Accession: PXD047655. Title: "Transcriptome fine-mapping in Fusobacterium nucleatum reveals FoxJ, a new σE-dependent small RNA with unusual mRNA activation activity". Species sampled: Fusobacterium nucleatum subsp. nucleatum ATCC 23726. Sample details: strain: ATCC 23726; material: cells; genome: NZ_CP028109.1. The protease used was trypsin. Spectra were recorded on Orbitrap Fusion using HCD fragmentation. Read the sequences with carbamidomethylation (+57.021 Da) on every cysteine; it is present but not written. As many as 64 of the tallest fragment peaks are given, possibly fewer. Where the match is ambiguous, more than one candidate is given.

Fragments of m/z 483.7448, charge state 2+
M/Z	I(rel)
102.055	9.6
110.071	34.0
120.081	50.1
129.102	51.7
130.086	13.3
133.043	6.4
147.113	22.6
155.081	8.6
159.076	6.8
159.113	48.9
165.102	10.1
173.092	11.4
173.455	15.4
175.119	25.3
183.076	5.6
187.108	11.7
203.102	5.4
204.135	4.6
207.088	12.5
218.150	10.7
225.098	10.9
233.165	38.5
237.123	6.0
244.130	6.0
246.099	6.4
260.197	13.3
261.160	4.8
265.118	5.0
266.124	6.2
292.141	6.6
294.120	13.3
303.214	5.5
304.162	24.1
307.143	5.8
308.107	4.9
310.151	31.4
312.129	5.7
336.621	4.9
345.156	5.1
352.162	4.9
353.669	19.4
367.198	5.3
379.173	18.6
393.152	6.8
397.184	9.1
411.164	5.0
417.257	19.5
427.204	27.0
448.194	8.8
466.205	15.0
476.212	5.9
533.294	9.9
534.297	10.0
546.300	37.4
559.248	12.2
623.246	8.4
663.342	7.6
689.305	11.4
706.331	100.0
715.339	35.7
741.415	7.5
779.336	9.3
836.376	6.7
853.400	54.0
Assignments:
mz,ion
102.055,E immonium
120.081,F immonium
133.043,C(cam) immonium
175.119,y1
233.165,a2
261.160,b2
303.214,y2
345.156,y5-NH3²⁺
353.669,y5²⁺
417.257,y3
427.204,y6²⁺
546.300,y4
689.305,y5-NH3
706.331,y5
836.376,y6-NH3
853.400,y6
Peptide: IFCENKR - 99%
Modified residues: only the fixed ones; Calculated monoisotopic mass: 965.4753 Da; Error: -0.2 ppm; Matched intensity: 41%; Organism: Fusobacterium nucleatum; Stretches of unproven order: none